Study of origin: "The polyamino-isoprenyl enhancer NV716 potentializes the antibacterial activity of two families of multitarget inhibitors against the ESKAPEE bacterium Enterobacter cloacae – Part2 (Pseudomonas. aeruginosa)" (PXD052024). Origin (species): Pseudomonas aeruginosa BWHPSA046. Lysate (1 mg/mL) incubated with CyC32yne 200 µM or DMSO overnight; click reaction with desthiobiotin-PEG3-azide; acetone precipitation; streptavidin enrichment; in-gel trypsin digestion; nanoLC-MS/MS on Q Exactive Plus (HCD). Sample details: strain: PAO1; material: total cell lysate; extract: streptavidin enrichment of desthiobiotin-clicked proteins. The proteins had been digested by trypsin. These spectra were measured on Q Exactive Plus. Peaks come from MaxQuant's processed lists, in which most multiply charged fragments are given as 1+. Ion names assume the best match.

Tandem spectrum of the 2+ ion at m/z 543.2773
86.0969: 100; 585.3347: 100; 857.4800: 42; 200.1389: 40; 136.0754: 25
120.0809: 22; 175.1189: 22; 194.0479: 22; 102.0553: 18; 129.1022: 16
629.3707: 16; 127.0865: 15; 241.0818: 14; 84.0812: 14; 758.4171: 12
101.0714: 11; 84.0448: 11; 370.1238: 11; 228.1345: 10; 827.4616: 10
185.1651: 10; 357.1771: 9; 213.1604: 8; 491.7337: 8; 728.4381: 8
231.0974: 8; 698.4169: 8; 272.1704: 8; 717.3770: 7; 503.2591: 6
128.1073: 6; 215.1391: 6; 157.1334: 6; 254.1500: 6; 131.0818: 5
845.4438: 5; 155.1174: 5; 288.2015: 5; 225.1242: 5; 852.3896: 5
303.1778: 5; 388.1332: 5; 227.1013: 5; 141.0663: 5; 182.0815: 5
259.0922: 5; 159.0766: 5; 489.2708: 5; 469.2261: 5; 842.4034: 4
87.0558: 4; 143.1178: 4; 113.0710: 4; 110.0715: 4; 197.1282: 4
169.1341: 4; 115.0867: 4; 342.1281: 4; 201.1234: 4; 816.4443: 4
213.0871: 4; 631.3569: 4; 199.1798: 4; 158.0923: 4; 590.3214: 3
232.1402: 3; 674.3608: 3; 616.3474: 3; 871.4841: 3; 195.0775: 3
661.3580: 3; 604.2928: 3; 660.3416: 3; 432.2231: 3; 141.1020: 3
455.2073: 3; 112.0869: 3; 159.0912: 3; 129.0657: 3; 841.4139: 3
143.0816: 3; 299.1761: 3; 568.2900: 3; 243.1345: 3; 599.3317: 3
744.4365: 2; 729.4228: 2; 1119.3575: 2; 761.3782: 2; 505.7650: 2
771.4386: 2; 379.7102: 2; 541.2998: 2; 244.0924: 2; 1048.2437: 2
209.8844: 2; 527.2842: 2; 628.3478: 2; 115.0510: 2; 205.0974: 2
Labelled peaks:
175.1189	y1 +R
288.2015	y2 +L
585.3347	y5 +PAE
698.4169	y6 +I
827.4616	y7 +E
259.0922	b2 +EE
388.1332	b3 +E
158.0923	y1-NH3
241.0818	b2-H2O
370.1238	b3-H2O
102.0553	a1
231.0974	a2
469.2261	int(EEIP)
84.0448	immonium E-H2O
86.0969	immonium L/I
112.0869	immonium R-NH3
Call: EEEIPAELR
Match probability: 0.99
Modifications: none; Calculated monoisotopic mass: 1084.5401 Da; Share of listed intensity explained: 38%; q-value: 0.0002; From protein: Elongation factor G 2 (fusB, Q9I244); Taxon: Pseudomonas aeruginosa; Stretches of unproven order: P5-E7